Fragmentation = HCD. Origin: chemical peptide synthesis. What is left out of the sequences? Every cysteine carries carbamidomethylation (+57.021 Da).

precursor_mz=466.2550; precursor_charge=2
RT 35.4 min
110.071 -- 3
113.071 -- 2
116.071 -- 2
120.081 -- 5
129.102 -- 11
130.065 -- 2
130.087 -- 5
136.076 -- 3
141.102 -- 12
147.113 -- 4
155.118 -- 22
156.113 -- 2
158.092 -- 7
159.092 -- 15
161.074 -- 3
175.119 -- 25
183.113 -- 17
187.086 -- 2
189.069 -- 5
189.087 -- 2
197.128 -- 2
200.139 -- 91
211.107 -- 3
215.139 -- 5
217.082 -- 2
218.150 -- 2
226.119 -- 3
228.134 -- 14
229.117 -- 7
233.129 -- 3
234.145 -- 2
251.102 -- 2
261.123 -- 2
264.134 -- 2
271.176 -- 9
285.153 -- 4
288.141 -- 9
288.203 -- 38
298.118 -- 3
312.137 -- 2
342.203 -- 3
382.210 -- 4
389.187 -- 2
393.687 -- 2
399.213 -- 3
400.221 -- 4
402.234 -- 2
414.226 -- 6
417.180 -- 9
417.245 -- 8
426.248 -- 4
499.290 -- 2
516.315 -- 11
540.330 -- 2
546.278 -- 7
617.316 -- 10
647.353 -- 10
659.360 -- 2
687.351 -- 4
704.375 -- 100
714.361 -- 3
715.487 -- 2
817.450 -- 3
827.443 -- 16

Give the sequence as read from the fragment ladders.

The precursor's neutral mass is 930.495 Da, given m/z 466.2550 and charge 2+.

The y-ion series, read from the C-terminus, with a start of 19.018 (water plus a proton):
y1 175.119: +156.101 = R
y2 288.203: +113.084 = L/I
y3 417.245: +129.042 = E
y4 516.315: +99.070 = V
y5 647.353: +131.038 = M
y6 704.375: +57.022 = G
Step from the last y ion to MH+: 227.13 = a gap that fits A + R, or L/I + N, or Q + V (order open)

b ions, from the N-terminus, starting at a proton (1.007):
b2 228.134: +227.127 = a gap that fits A + R, or L/I + N, or Q + V (order open)
b3 285.153: +57.019 = G

Combined: <227.127>GMVELR. These steps give only the mass of each gap. Mass does not tell L from I, so L stands for either.

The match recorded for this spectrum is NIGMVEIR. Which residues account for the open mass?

227.127 Da is NI, whose residues add up to 227.127.
The whole peptide comes to 930.496 Da, against 930.495 measured.

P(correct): 0.99
Fragment assignments: 158.092 y1-NH3; 161.074 int(GM-CO); 175.119 y1; 189.069 int(GM); 200.139 a2; 211.107 b2-NH3; 228.134 b2; 229.117 int(VE); 271.176 y2-NH3; 285.153 b3; 288.203 y2; 342.203 int(VEI); 400.221 y3-NH3; 417.180 int(GMVE); 417.245 y3; 499.290 y4-NH3; 516.315 y4; 647.353 y5; 687.351 y6-NH3; 704.375 y6